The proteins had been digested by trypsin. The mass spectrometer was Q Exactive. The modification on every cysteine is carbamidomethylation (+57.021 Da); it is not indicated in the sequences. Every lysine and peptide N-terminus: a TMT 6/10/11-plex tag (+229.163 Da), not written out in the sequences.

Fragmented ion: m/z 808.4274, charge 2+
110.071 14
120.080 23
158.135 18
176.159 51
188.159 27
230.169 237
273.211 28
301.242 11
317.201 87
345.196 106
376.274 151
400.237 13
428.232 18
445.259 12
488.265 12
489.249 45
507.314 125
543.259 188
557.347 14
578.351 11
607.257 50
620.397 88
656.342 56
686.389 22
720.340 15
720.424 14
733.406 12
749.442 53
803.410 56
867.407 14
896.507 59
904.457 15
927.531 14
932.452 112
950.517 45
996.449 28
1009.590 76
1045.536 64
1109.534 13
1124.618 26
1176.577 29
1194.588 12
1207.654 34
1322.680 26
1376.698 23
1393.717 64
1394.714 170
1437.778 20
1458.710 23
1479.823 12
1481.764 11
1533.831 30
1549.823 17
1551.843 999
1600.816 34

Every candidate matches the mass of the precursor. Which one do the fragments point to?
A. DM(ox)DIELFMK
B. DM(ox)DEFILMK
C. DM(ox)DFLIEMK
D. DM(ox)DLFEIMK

D, sequence DM(ox)DLFEIMK. Ion matches (b and y): 9 for A, 9 for B, 9 for C and 13 for D.

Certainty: 0.99
Labelled peaks: imm F at 120.080 | intact tag at 230.169 | a1 at 317.201 | b1 at 345.196 | y1 at 376.274 | b2-CH4SO at 428.232 | y2 at 507.314 | b3-CH4SO at 543.259 | b3 at 607.257 | y3 at 620.397 | b4-CH4SO at 656.342 | b4 at 720.340 | y4 at 749.442 | b5-CH4SO at 803.410 | b5 at 867.407 | y5 at 896.507 | b6-CH4SO at 932.452 | b6 at 996.449 | y6 at 1009.590 | b7-CH4SO at 1045.536 | b7 at 1109.534 | y7 at 1124.618 | b8-CH4SO at 1176.577 | y8-CH4SO at 1207.654